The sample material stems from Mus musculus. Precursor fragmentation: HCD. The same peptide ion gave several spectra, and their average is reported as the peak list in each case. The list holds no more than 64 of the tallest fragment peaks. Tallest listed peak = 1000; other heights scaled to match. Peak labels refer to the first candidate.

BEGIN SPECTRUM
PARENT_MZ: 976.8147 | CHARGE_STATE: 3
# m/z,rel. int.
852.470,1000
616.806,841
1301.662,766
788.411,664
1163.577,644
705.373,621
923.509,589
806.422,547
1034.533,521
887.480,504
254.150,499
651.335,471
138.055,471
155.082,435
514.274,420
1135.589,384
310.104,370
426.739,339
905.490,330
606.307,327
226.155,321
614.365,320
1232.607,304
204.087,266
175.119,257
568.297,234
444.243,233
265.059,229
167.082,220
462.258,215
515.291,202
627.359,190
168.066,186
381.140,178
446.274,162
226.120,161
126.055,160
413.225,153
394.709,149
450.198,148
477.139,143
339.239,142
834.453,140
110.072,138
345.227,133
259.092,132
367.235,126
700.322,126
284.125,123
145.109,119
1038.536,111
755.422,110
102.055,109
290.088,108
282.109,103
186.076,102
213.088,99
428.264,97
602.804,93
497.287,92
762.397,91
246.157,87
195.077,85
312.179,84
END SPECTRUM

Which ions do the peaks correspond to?
y1 +R = 175.119, y2 +H = 312.179, y3 +T = 413.225, y4 +T = 514.274, y5 +I = 627.359, y6 +Q = 755.422, y7 +P = 852.470, y7^2 = 426.739, y8 +A = 923.509, y8^2 = 462.258, y9 +D = 1038.536, y10 +P = 1135.589, y10^2 = 568.297, y12^2 +PS[+79.9663] = 700.322, b1 +[+144.1021]-T = 246.157, b2 +V = 345.227, b3 +T = 446.274, b4 +C[+57.0215] = 606.307, b5 +V = 705.373, b6 +T = 806.422, b7 +V = 905.490, b8 +E = 1034.533, b9 +E = 1163.577, y7-18 = 834.453, y11-98^2 = 602.804, y12-98 = 1301.662, y12-98^2 = 651.335, b3-18 = 428.264, b6-18 = 788.411, b7-18 = 887.480, int. PG = 155.082, int. PD = 213.088, int. PQ = 226.120, int. PGV = 254.150, int. EE = 259.092, int. PS[+79.9663] = 265.059, int. EPG = 284.125, int. PGVL = 367.235, int. QITT = 444.243, int. PS[+79.9663]PD = 477.139, immonium E = 102.055, immonium H = 110.072, intact tag = 145.109

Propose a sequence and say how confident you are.
[+144.1021]-TVTC[+57.0215]VTVEEPGVLPS[+79.9663]PDAPQITTHR - almost certain, 99%

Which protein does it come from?
PHD and RING finger domain-containing protein 1 (Phrf1, A6H619), residues 968 to 992.